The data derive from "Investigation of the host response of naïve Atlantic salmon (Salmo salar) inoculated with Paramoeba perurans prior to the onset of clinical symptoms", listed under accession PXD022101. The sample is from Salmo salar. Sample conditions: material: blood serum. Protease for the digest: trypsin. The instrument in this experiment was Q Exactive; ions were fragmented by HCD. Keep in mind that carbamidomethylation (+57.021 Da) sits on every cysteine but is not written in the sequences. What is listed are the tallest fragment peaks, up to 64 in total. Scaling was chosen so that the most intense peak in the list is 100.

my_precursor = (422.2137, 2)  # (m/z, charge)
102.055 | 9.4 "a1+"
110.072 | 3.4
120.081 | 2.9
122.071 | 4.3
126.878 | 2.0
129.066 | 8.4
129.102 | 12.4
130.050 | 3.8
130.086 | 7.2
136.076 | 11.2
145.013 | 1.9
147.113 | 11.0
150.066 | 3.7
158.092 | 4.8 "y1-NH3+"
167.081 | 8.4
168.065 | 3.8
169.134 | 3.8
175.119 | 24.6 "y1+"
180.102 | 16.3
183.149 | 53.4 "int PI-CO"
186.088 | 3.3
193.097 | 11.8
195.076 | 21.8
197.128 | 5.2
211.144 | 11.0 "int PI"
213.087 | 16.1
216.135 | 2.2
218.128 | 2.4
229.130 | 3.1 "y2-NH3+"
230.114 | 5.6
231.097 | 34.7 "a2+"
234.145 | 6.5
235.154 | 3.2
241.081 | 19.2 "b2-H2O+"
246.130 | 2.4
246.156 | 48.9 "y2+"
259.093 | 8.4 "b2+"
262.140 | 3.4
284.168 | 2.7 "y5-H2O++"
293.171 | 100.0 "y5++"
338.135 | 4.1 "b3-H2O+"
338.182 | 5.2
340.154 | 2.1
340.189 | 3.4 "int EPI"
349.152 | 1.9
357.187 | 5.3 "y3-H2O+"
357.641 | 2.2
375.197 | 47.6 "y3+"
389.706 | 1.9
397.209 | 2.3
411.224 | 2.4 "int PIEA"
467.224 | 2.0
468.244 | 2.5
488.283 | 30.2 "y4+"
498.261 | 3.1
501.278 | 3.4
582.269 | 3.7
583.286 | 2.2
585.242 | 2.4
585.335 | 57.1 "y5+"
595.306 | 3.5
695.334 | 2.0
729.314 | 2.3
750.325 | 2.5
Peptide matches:
#1 EEPIEAR | 99%
Modified residues: none
Formula: C35H58N10O14
Monoisotopic mass: 842.4134 Da
Mass error: -0.7 ppm
Share of listed intensity explained: 67%
Bond coverage: 5 of 6
From protein: Inter-alpha-trypsin inhibitor heavy chain H3 isoform X1 (LOC106565161, A0A1S3L906)
Residues: 517-523
Protein's organism: Salmo salar
Observed mass: 842.413 Da
Residues the ladder does not order: none